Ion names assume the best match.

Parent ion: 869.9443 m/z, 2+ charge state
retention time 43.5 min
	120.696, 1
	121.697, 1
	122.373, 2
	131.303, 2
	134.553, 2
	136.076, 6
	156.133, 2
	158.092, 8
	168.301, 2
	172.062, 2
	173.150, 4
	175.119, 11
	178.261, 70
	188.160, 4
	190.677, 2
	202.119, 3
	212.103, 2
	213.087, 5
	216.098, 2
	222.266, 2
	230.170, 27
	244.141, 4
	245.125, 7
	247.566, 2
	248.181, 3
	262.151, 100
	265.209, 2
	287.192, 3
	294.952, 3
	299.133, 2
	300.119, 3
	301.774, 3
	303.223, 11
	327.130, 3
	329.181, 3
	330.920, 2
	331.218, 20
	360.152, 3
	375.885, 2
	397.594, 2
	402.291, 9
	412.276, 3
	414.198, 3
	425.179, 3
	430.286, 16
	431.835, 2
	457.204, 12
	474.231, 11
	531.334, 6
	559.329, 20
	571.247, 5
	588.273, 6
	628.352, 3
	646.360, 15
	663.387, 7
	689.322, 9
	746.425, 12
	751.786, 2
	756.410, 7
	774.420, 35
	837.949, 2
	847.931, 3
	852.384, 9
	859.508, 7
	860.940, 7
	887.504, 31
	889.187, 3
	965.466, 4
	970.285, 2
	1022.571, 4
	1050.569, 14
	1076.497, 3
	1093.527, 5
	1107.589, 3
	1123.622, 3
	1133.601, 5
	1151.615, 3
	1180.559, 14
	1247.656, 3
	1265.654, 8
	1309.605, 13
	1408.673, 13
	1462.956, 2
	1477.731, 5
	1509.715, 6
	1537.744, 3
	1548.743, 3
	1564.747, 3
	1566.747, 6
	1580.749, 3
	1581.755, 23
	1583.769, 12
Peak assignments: 175.119 y1+ +R, 262.151 y2+ +S, 474.231 y4+ +PD, 588.273 y5+ +N, 689.322 y6+ +T, 852.384 y7+ +Y, 965.466 y8+ +L, 1093.527 y9+ +Q, 1180.559 y10+ +S, 1309.605 y11+ +E, 1408.673 y12+ +V, 331.218 b1+ +[TMT6plex]-T, 430.286 b2+ +V, 559.329 b3+ +E, 646.360 b4+ +S, 774.420 b5+ +Q, 887.504 b6+ +L, 1050.569 b7+ +Y, 1151.615 b8+ +T, 1265.654 b9+ +N, 1477.731 b11+ +PD, 158.092 y1-NH3+, 244.141 y2-H2O+, 245.125 y2-NH3+, 360.152 y3-NH3+, 457.204 y4-NH3+, 571.247 y5-NH3+, 1076.497 y9-NH3+, 412.276 b2-H2O+, 628.352 b4-H2O+, 756.410 b5-H2O+, 1133.601 b8-H2O+, 1247.656 b9-H2O+, 303.223 a1+, 402.291 a2+, 531.334 a3+, 746.425 a5+, 859.508 a6+, 1022.571 a7+, 1123.622 a8+, 860.940 parent-H2O++, 212.103 int. NP, 213.087 int. PD, 216.098 int. SQ, 300.119 int. PDS, 327.130 int. NPD, 329.181 int. SQL, 136.076 imm Y, 230.170 intact tag
Top hit: [TMT6plex]-TVESQLYTNPDSR 0.99
Mods: a TMT 6/10/11-plex tag on the N-terminus
Share of listed intensity explained: 71%
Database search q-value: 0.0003

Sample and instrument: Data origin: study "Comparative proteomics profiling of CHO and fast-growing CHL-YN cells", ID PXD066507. Sample source (organism): Cricetulus griseus. Conditions of this sample: tmt channels: CHO-K1-IgG cells, CHL-YN-IgG cells, lung tissue (triplicates); fraction: 23. Proteins were subjected to digestion with trypsin. Acquisition: HCD on Orbitrap Fusion Lumos.